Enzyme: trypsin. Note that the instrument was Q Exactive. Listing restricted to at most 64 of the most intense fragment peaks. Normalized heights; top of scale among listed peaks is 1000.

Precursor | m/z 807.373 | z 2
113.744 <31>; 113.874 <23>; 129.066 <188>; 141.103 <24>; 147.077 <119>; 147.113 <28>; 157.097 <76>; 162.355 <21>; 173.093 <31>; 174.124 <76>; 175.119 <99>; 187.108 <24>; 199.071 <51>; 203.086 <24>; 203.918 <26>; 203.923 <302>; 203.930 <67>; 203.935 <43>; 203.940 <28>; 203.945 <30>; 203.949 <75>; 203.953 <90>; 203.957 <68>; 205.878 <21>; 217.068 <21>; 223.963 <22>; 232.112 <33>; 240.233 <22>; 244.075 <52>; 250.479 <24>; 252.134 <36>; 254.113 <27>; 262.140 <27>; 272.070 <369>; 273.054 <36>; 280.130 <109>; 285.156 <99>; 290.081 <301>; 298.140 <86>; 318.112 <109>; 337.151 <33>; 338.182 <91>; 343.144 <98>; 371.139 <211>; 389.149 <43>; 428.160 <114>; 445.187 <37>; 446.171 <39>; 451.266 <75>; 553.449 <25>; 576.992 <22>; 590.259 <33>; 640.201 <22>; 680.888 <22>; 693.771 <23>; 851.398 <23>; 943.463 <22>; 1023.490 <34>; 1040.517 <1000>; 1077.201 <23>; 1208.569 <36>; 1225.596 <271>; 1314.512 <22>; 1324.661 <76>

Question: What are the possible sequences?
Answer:
1) EC[+57.0215]VGQPNTNYIYR | near certain

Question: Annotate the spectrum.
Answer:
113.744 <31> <n/a>; 113.874 <23> <n/a>; 129.066 <188> <n/a>; 141.103 <24> <n/a>; 147.077 <119> <n/a>; 147.113 <28> <n/a>; 157.097 <76> <internal-VG>; 162.355 <21> <n/a>; 173.093 <31> <n/a>; 174.124 <76> <n/a>; 175.119 <99> <y1>; 187.108 <24> <n/a>; 199.071 <51> <n/a>; 203.086 <24> <n/a>; 203.918 <26> <n/a>; 203.923 <302> <n/a>; 203.930 <67> <n/a>; 203.935 <43> <n/a>; 203.940 <28> <n/a>; 203.945 <30> <n/a>; 203.949 <75> <n/a>; 203.953 <90> <n/a>; 203.957 <68> <n/a>; 205.878 <21> <n/a>; 217.068 <21> <n/a>; 223.963 <22> <n/a>; 232.112 <33> <n/a>; 240.233 <22> <n/a>; 244.075 <52> <n/a>; 250.479 <24> <n/a>; 252.134 <36> <n/a>; 254.113 <27> <n/a>; 262.140 <27> <n/a>; 272.070 <369> <b2-H2O>; 273.054 <36> <n/a>; 280.130 <109> <n/a>; 285.156 <99> <internal-VGQ>; 290.081 <301> <b2>; 298.140 <86> <n/a>; 318.112 <109> <n/a>; 337.151 <33> <n/a>; 338.182 <91> <y2>; 343.144 <98> <n/a>; 371.139 <211> <b3-H2O>; 389.149 <43> <b3>; 428.160 <114> <b4-H2O>; 445.187 <37> <internal-C[+57.0215]VGQ>; 446.171 <39> <b4>; 451.266 <75> <y3>; 553.449 <25> <n/a>; 576.992 <22> <n/a>; 590.259 <33> <internal-PNTNY>; 640.201 <22> <n/a>; 680.888 <22> <n/a>; 693.771 <23> <n/a>; 851.398 <23> <n/a>; 943.463 <22> <y7>; 1023.490 <34> <y8-NH3>; 1040.517 <1000> <y8>; 1077.201 <23> <n/a>; 1208.569 <36> <y10-NH3>; 1225.596 <271> <y10>; 1314.512 <22> <n/a>; 1324.661 <76> <y11>

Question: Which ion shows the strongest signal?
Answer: Identity of m/z 1040.517: y8 - the last 8 residues (PNTNYIYR), charge 1+.

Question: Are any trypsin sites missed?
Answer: None present.

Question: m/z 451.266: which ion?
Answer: The peak at m/z 451.266 belongs to y3, i.e. the last 3 residues (IYR), charge 1+.